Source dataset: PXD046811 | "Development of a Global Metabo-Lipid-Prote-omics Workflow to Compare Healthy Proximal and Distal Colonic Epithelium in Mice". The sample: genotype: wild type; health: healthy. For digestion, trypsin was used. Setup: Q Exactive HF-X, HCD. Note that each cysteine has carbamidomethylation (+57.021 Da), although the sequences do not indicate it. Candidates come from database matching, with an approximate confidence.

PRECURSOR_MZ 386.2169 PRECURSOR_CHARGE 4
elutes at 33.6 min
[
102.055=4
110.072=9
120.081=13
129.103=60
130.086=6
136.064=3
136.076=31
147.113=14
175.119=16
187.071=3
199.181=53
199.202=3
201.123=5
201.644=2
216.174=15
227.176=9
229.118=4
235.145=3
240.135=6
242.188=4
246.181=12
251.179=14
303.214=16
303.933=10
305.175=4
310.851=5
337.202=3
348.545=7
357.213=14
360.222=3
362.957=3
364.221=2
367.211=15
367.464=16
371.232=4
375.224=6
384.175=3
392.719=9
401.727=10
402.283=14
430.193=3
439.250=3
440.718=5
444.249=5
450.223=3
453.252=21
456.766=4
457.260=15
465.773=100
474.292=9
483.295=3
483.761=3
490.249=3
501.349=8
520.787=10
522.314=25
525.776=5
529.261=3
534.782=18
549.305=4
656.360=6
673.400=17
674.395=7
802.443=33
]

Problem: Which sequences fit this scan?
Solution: HRKPVTEGYVEVK
P(correct): 0.99

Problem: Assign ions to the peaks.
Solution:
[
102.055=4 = E immonium
110.072=9 = H immonium
120.081=13 = ?
129.103=60 = y1-H2O
130.086=6 = y1-NH3
136.064=3 = ?
136.076=31 = Y immonium
147.113=14 = y1
175.119=16 = ?
187.071=3 = ?
199.181=53 = ?
199.202=3 = ?
201.123=5 = ?
201.644=2 = ?
216.174=15 = ?
227.176=9 = ?
229.118=4 = ?
235.145=3 = ?
240.135=6 = ?
242.188=4 = ?
246.181=12 = y2
251.179=14 = ?
303.214=16 = ?
303.933=10 = ?
305.175=4 = ?
310.851=5 = ?
337.202=3 = ?
348.545=7 = ?
357.213=14 = y3-H2O
360.222=3 = b6^2+
362.957=3 = ?
364.221=2 = ?
367.211=15 = ?
367.464=16 = ?
371.232=4 = ?
375.224=6 = y3
384.175=3 = ?
392.719=9 = ?
401.727=10 = ?
402.283=14 = ?
430.193=3 = ?
439.250=3 = ?
440.718=5 = ?
444.249=5 = b8-H2O^2+
450.223=3 = ?
453.252=21 = b8^2+
456.766=4 = ?
457.260=15 = ?
465.773=100 = ?
474.292=9 = y4
483.295=3 = ?
483.761=3 = ?
490.249=3 = ?
501.349=8 = ?
520.787=10 = ?
522.314=25 = ?
525.776=5 = b9-H2O^2+
529.261=3 = ?
534.782=18 = b9^2+
549.305=4 = ?
656.360=6 = ?
673.400=17 = ?
674.395=7 = ?
802.443=33 = ?
]
Likely co-fragmented peptide: LIKEGDVVKR (3+), giving y1 175.119, b2 227.176, y2 303.214, y3 402.283, y4 501.349, b6 656.360, y6 673.400, y7 802.443